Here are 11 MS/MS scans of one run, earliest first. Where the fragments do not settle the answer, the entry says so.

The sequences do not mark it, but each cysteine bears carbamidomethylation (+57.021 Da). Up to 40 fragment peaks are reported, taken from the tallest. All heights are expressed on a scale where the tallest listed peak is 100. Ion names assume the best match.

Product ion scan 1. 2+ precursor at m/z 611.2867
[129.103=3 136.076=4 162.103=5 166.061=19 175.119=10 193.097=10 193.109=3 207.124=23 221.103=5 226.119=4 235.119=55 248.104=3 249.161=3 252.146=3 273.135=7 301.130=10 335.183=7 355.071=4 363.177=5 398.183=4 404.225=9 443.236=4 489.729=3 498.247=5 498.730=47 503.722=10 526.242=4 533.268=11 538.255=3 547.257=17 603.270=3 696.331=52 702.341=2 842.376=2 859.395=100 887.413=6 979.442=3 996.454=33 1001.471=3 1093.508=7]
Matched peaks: y1 +R (175.119), y3 +QT (404.225), y4 +E (533.268), y5 +Y (696.331), y6 +Y (859.395), y7 +H (996.454), y7(2+) (498.730), y8 +P (1093.508), y8(2+) (547.257), b3 +GAP (226.119), b4 +H (363.177), b5 +Y (526.242), y6-NH3 (842.376), y7-H2O(2+) (489.729), y8-H2O(2+) (538.255), a4 (335.183), a5 (498.247), PH-CO internal (207.124), PH internal (235.119), HY-CO internal (273.135), HY internal (301.130), PHY internal (398.183), imm. Y (136.076)
Best hit: GAPHYYEQTR, probability 0.99
Precursor error: +1.2 ppm

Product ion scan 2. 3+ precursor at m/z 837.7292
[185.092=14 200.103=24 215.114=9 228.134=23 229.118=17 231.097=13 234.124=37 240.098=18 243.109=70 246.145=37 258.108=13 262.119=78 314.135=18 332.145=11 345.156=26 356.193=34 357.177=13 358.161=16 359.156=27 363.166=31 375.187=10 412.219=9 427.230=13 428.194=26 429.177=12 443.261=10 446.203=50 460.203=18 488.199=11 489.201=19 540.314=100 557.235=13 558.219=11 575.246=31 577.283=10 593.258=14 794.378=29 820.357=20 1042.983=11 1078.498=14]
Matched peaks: y4 (443.261), y5 +P (540.314), y18(2+) (1042.983), y19(2+) +A (1078.498), b2 +(carb)-AQ (243.109), b3 +I (356.193), b4 +A (427.230), a2 (215.114)
Best hit: (carb)-AQIAAENEEDEHSVNYKPPAQK, probability 0.60; alternatively anything else, probability 0.40

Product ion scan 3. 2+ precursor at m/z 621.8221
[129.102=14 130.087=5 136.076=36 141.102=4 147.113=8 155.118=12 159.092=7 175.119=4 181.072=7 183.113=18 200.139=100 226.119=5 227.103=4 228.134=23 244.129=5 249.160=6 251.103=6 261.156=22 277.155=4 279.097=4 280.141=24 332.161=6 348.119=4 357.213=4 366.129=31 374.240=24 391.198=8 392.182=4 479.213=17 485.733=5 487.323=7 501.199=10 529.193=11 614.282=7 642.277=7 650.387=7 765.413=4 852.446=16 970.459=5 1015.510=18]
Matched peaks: y1 +K (147.113), y2 +N (261.156), y3 +L (374.240), y4 +I (487.323), y5 +Y (650.387), y6 +D (765.413), y7 +S (852.446), y8 +Y (1015.510), b2 +NL (228.134), b3 +Y (391.198), y1-H2O (129.102), y1-NH3 (130.087), y2-NH3 (244.129), y3-NH3 (357.213), a2 (200.139), LY-CO internal (249.160), YS internal (251.103), LY internal (277.155), DY internal (279.097), YSD-H2O internal (348.119), YSD internal (366.129), DYI internal (392.182), LYSD internal (479.213), YSDY internal (529.193), imm. Y (136.076)
Best hit: NLYSDYILNK, probability 0.99
Precursor error: +0.4 ppm
Source protein: Ubiquitin-protein ligase E3A (UBE3A, Q05086)

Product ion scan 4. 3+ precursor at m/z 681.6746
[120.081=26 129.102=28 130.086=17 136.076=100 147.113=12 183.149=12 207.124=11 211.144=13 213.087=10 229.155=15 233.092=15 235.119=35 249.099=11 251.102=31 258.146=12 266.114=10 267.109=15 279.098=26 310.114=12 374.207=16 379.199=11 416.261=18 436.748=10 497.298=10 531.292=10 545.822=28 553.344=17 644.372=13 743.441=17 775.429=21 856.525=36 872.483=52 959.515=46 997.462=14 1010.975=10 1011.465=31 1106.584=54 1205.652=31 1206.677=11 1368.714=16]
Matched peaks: y1 +K (147.113), y6 (775.429), y7 +P (872.483), y7(2+) (436.748), y8 +S (959.515), y9 +F (1106.584), y10 +V (1205.652), y11 +Y (1368.714), b2 +YD (279.098), y1-H2O (129.102), y1-NH3 (130.086), a2 (251.102), PL-CO internal (183.149), PL internal (211.144), PLY internal (374.207), imm. F (120.081), imm. Y (136.076)
Best hit: YDEGPLYVFSPTEELRK, probability 0.99
Precursor error: +1.1 ppm
Source protein: Tyrosine-protein kinase BTK (BTK, Q06187)

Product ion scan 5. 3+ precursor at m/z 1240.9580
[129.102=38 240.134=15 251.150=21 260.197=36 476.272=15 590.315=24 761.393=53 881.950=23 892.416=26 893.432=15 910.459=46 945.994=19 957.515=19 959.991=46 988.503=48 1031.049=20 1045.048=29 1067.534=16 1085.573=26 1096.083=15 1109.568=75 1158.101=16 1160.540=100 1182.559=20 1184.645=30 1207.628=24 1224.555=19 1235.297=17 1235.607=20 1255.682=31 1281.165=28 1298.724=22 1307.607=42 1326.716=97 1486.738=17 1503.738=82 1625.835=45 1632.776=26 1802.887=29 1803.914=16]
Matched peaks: y2 +KI (260.197), y4 +SE (476.272), y5 +N (590.315), y10 (1160.540), y11 +F (1307.607), y13 +PV (1503.738), y14 +E (1632.776), y16 +GI (1802.887), b6 (761.393), b8 +PV (957.515), b9 +Q (1085.573), b10 +V (1184.645), b11 +A (1255.682), b12 +A (1326.716), b15 +PSD (1625.835), b16(2+) +H (881.950), b17(2+) +G (910.459), b18(2+) +V (959.991), b19(2+) +G (988.503), b20(2+) +I (1045.048), b21(2+) +E (1109.568), b22(2+) +P (1158.101), b23(2+) +V (1207.628), b24(2+) +F (1281.165), y16-NH3(2+) (893.432), a12 (1298.724), AAP internal (240.134)
Best hit: (carb)-GIYLRDPVQVAAPSDHGVGIEPVFPENTENSEKI, probability 0.99
Precursor error: +2.4 ppm
Source protein: Tripeptidyl-peptidase 2 (TPP2, P29144)

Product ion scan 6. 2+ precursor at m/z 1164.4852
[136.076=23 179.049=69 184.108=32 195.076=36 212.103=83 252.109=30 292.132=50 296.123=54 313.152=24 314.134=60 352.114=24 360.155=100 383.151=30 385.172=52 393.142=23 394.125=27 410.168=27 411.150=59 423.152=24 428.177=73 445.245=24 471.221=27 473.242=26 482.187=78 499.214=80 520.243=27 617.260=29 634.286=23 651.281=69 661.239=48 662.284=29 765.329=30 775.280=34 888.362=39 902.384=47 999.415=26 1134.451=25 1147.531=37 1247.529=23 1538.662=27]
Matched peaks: y1 +C (179.049), y2 +I (292.132), y5 +PFD (651.281), y6 +N (765.329), y7 +H (902.384), y12 (1538.662), b2 +NP (212.103), b3 +T (313.152), b4 +D (428.177), b5 +A (499.214), b6 +Y (662.284), y16-H2O(2+) (999.415), b2-NH3 (195.076), b3-NH3 (296.123), b4-H2O (410.168), b4-NH3 (411.150), b5-NH3 (482.187), a2 (184.108), a5 (471.221), a6 (634.286), HN internal (252.109), PTD internal (314.134), PFD internal (360.155), MHN internal (383.151), PTDA internal (385.172), NYD internal (393.142), PFDI internal (473.242), imm. Y (136.076)
Best hit: NPTDAYQLNYDMHNPFDIC, probability 0.99
Precursor error: -2.8 ppm
Source protein: Coatomer subunit alpha (COPA, P53621)

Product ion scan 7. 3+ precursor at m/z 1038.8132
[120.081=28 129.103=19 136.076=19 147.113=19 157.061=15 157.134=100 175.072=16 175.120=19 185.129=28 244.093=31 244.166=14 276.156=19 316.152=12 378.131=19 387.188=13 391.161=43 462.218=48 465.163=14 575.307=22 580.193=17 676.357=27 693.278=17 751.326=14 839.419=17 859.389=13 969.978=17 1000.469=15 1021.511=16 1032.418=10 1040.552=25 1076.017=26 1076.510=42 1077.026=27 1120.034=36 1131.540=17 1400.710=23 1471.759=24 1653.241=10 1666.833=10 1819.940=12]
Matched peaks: y1 +K (147.113), y2 +E (276.156), y4 +GE (462.218), y5 +L (575.307), y6 +T (676.357), y7 +Y (839.419), y9 +YE (1131.540), y12 +GLV (1400.710), y13 +A (1471.759), y17(2+) (969.978), y19(2+) +PD (1076.017), b2 +AL (185.129), b4 +N(deam)S (387.188), y1-H2O (129.103), b8-H2O (859.389), a2 (157.134), LN(deam)S internal (316.152), FDD internal (378.131), N(deam)SFD internal (465.163), imm. F (120.081), imm. Y (136.076), y19(2+) M+1 (1076.510)
Best hit: ALN(deam)SFDDLSPDCLGHAGLVYEYTLGEEK, probability 0.90
Precursor error: +0.1 ppm
Source protein: T-complex protein 1 subunit zeta (CCT6A, P40227)

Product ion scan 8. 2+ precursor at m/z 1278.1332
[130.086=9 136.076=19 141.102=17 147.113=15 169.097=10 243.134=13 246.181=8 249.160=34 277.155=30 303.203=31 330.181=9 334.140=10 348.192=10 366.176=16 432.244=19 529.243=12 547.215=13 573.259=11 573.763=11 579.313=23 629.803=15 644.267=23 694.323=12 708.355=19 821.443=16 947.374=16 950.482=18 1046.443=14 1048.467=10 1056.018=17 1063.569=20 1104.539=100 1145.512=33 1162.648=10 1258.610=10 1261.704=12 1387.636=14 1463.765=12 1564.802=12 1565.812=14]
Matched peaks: y1 +K (147.113), y2 +V (246.181), y3 +G (303.203), y4 +E (432.244), y5 +F (579.313), y6 +E (708.355), y7 +L (821.443), y8 +E (950.482), y9 +L (1063.569), y11 +VV (1261.704), y13 +SD (1463.765), y14 +T (1564.802), y19(2+) (1056.018), y20(2+) +P (1104.539), b2 +YI (277.155), b3 +A (348.192), y1-NH3 (130.086), b3-H2O (330.181), a2 (249.160), AP-CO internal (141.102), AP internal (169.097), LE internal (243.134), FEG internal (334.140), PPGN internal (366.176), PPGNY internal (529.243), PGNYD internal (547.215), PPGNYD internal (644.267), imm. Y (136.076), y14 M+1 (1565.812)
Best hit: YIAPPGNYDTSDVVLELEFEGVK, probability 0.99
Precursor error: +1.5 ppm
Source protein: V-type proton ATPase catalytic subunit A (ATP6V1A, P38606)

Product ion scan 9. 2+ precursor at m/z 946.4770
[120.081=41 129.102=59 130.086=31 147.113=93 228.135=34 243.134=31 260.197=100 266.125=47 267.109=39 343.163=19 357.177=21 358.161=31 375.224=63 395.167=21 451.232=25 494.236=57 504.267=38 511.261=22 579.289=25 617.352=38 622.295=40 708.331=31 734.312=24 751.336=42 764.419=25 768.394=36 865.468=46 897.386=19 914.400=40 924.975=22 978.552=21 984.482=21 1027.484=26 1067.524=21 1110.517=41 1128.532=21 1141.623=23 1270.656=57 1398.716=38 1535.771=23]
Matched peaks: y1 +K (147.113), y2 +L (260.197), y3 +D (375.224), y4 +E (504.267), y5 +L (617.352), y6 +F (764.419), y7 +T (865.468), y8 +I (978.552), y9 +Y (1141.623), y10 +E (1270.656), y11 +Q (1398.716), y12 +H (1535.771), y12(2+) (768.394), b2 +(carb)-AL (228.135), b3 +E (357.177), b4 +H (494.236), b5 +Q (622.295), b6 +E (751.336), b7 +Y (914.400), b8 +I (1027.484), b9 +T (1128.532), y1-H2O (129.102), y1-NH3 (130.086), b6-NH3 (734.312), b9-H2O (1110.517), LE internal (243.134), HQ internal (266.125), EH internal (267.109), LED internal (358.161), EHQ internal (395.167), imm. F (120.081)
Best hit: (carb)-ALEHQEYITFLEDLK, probability 0.99
Precursor error: +1.6 ppm
Source protein: Complement component 1 Q subcomponent-binding protein, mitochondrial (C1QBP, Q07021)

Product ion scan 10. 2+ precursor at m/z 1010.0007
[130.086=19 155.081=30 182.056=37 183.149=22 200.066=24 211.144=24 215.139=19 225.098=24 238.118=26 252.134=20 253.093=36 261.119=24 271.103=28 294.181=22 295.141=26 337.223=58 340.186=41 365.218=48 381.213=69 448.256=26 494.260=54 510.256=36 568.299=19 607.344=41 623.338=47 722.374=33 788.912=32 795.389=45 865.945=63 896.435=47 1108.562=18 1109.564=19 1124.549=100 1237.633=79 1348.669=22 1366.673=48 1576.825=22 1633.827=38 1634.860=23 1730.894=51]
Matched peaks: y2 +FK (294.181), y3 +S (381.213), y4 +E (510.256), y5 +L (623.338), y7 +GD (795.389), y8 +T (896.435), y10 +DL (1124.549), y11 +L (1237.633), y12 +E (1366.673), y14 +PL (1576.825), y14(2+) (788.912), y15 +G (1633.827), y16 +P (1730.894), y16(2+) (865.945), y1-NH3 (130.086), y12-H2O (1348.669), b2-H2O (200.066), b3-H2O (271.103), a3 (261.119), PG internal (155.081), PL-CO internal (183.149), PL internal (211.144), LT internal (215.139), PGP internal (252.134), PLE internal (340.186), PGPL internal (365.218), PGPLE internal (494.260), PLELD internal (568.299), PGPLEL internal (607.344)
Best hit: (carb)-SSAPGPLELDLTGDLESFK, probability 0.99
Precursor error: +1.2 ppm
Source protein: Rho GDP-dissociation inhibitor 1 (ARHGDIA, P52565)

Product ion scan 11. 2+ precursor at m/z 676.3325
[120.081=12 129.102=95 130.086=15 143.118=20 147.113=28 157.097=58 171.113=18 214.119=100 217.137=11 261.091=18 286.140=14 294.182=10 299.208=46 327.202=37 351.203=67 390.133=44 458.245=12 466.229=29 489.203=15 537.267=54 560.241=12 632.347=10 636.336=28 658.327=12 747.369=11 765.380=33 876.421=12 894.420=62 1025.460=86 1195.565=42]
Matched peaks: y1 +K (147.113), y2 +F (294.182), y3 +G (351.203), y4 +D (466.229), y5 +A (537.267), y6 +V (636.336), y7 +E (765.380), y8 +E (894.420), y9 +M (1025.460), y11 +GI (1195.565), b1 +(carb)-I (157.097), b2 +G (214.119), b3 +I (327.202), b4 +M (458.245), y1-NH3 (130.086), y7-H2O (747.369), a1 (129.102), a3 (299.208), GI-CO internal (143.118), GI internal (171.113), ME internal (261.091), VAD internal (286.140), MEE internal (390.133), MEEV internal (489.203), imm. F (120.081)
Best hit: (carb)-IGIMEEVADGFK, probability 0.99
Precursor error: +1.1 ppm
Source protein: DNA mismatch repair protein Msh6 (MSH6, P52701)

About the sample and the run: Sample: Homo sapiens. The sample: clinical group: histologically normal; time: adult; material: monocytes; extract: basic reversed-phase peptide fractionation; method: basic reversed-phase fractionation, LTQ Orbitrap Elite; fraction: 12. Fragmentation method: HCD.